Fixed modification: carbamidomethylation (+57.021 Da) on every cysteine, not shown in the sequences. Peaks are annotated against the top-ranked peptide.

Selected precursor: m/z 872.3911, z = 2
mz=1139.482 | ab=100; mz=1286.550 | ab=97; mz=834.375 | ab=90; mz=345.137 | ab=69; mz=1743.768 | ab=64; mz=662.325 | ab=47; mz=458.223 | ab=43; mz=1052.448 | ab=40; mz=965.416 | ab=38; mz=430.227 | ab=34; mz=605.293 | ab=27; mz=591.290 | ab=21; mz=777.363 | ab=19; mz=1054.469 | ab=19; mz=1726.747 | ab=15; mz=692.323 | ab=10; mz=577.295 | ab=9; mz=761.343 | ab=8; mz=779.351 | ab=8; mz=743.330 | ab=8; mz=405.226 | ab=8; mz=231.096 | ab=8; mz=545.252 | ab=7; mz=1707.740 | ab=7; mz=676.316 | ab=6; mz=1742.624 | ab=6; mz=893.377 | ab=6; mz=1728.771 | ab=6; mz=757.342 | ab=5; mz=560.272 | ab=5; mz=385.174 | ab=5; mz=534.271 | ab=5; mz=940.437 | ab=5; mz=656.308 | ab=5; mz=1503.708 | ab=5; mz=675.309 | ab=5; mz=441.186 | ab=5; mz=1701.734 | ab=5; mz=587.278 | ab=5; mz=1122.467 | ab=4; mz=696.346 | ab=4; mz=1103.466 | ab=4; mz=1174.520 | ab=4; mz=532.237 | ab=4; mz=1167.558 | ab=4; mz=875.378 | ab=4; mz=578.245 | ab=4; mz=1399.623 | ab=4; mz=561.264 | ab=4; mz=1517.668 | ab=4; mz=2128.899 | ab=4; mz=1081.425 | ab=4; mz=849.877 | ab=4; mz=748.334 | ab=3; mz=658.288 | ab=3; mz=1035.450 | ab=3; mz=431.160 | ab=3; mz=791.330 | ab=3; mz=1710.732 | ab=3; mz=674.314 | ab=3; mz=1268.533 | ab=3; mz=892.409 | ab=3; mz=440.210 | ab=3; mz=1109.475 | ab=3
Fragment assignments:
231.096  b2+
345.137  b3+
405.226  y3+
430.227  a4+
440.210  b4-H2O+
458.223  b4+
534.271  y4+
577.295  a5+
587.278  b5-H2O+
591.290  y5+
605.293  b5+
662.325  y6+
674.314  b6-H2O+
692.323  b6+
748.334  y14-H2O++
757.342  y14++
761.343  b7-H2O+
777.363  y7+
779.351  b7+
834.375  y8+
893.377  b8-NH3+
965.416  y9+
1052.448  y10+
1122.467  y11-NH3+
1139.482  y11+
1268.533  y12-H2O+
1286.550  y12+
1399.623  y13+
1743.768  p+
Proposed peptide: TENIFSSMGDAGEMVR
Probability correct: 0.99
Calculated mass: 1742.7604 Da; Precursor error: +4.2 ppm; Matched intensity: 81%; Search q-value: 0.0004; Source protein: Talin-1 (Tln1, P26039); Residues: 809-824; Specificity: one end was not made by the enzyme; Order not fixed by the main ion series: T1-E2, M14-R16

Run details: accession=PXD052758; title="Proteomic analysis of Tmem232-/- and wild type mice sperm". This one is from Mus musculus. Sample conditions: material: sperm from caudal epididymis; time: 8 weeks old; multiplexed genotypes: Tmem232 knockout and wild type. Enzyme: trypsin. Spectra from timsTOF Pro. The software merged each recognised isotope cluster into one peak at charge 1.